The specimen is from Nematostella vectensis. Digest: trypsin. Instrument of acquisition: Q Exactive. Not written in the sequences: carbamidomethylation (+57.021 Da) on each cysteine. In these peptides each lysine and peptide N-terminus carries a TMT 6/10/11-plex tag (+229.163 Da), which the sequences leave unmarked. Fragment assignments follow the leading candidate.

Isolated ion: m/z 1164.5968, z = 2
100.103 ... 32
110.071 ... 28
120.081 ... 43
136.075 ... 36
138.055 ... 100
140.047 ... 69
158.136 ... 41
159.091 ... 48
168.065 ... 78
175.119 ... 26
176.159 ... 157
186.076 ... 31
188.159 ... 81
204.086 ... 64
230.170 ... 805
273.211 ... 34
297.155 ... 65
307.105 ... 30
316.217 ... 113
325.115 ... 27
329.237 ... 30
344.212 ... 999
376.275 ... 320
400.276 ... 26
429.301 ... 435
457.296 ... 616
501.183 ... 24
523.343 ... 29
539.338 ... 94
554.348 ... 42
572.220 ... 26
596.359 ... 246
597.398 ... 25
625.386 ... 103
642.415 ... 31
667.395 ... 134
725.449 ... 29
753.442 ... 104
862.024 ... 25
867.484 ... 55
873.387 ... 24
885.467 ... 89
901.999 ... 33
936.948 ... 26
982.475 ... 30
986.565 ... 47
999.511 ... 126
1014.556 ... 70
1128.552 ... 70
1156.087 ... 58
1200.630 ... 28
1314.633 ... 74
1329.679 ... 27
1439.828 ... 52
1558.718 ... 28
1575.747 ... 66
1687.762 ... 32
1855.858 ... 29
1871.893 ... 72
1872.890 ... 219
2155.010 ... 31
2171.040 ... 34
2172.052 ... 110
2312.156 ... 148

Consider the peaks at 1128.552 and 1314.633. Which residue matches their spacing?
Measured gap 186.081 versus residue mass 186.079: a match to tryptophan (W).

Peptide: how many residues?
Residues: 17.

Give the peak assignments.
| m/z | ion |
|---|---|
| 376.275 | y1 +K |
| 539.338 | y2 +Y |
| 596.359 | y3 +G |
| 667.395 | y4 +A |
| 885.467 | y6 +MS |
| 999.511 | y7 +N |
| 1128.552 | y8 +E |
| 1314.633 | y9 +W |
| 1575.747 | y12 +GGF |
| 1871.893 | y15 +PAQ |
| 344.212 | b1 +N |
| 457.296 | b2 +L |
| 554.348 | b3 +P |
| 625.386 | b4 +A |
| 753.442 | b5 +Q |
| 867.484 | b7 +GG |
| 1014.556 | b8 +F |
| 1200.630 | b9 +W |
| 1329.679 | b10 +E |
| 982.475 | y7-NH3 |
| 1558.718 | y12-NH3 |
| 316.217 | a1 |
| 429.301 | a2 |
| 725.449 | a5 |
| 986.565 | a8 |
| 1156.087 | precursor-NH3++ |
| 297.155 | int PAQ |
| 120.081 | imm(F) |
| 136.075 | imm(Y) |
| 159.091 | imm(W) |
| 230.170 | cleaved tag |

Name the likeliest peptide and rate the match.
NLPAQGGFWENMSAGYK
Est. probability: 99%

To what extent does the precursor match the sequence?
By calculation the m/z is 1164.5960, which means an error of +0.7 ppm.

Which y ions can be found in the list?
y1, y2, y3, y4, y6, y7, y8, y9, y12 and y15.

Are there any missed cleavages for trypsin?
None.